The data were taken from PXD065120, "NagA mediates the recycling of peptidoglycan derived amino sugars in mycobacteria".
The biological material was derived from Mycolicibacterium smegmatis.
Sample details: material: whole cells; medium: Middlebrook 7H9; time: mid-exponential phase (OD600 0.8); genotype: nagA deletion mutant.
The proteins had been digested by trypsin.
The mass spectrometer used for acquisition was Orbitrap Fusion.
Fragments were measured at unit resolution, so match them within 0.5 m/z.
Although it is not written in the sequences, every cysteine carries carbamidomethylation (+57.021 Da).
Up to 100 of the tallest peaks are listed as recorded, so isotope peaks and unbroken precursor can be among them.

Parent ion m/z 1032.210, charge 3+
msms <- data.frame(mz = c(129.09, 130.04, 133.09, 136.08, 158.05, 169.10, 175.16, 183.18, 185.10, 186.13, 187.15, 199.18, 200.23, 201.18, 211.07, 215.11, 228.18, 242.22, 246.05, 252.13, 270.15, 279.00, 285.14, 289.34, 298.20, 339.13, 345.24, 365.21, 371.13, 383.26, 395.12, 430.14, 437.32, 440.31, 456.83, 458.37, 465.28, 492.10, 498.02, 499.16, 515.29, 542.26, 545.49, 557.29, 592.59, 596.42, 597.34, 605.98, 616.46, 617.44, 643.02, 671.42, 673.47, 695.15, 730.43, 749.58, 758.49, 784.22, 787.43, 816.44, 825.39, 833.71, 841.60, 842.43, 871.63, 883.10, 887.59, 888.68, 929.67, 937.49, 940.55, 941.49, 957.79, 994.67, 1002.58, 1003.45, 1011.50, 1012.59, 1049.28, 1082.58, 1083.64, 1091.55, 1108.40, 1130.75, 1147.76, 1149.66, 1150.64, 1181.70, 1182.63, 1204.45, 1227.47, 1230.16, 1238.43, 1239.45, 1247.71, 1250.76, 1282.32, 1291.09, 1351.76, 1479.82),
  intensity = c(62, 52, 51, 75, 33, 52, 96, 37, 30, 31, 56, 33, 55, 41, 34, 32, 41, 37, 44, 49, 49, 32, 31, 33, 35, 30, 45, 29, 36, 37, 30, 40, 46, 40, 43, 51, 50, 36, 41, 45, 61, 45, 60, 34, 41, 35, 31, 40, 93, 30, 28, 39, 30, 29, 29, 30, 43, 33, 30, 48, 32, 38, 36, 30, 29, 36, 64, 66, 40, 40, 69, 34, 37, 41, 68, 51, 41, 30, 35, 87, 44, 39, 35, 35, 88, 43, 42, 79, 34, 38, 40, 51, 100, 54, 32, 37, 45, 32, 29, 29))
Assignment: VRELTGGAGVAAVYDGVGATTFDASLASLAVR
Confidence: firm
PTMs: none | Formula: C135H220N38O45 | Calculated monoisotopic mass: 3093.6095 Da | Bond coverage: 18 of 31 | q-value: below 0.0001 | Neutral mass: 3093.608 Da
Ions assigned: immonium Y at 136.08 | y(1) at 175.16 | a(2) at 228.18 | y(3) at 345.24 | y(7)^2 at 365.21 | y(4)-18 at 440.31 | y(4) at 458.37 | y(5) at 545.49 | y(6) at 616.46 | y(6)+i at 617.44 | b(15)^2 at 730.43 | y(8) at 816.44 | y(9) at 887.59 | b(10) at 940.55 | b(10)+i at 941.49 | y(19)^2 at 957.79 | y(10) at 1002.58 | y(10)+i at 1003.45 | b(11) at 1011.50 | b(11)+i at 1012.59 | b(12) at 1082.58 | b(12)+i at 1083.64 | y(11) at 1149.66 | b(13) at 1181.70 | b(13)+i at 1182.63 | y(12) at 1250.76 | y(13) at 1351.76 | y(15) at 1479.82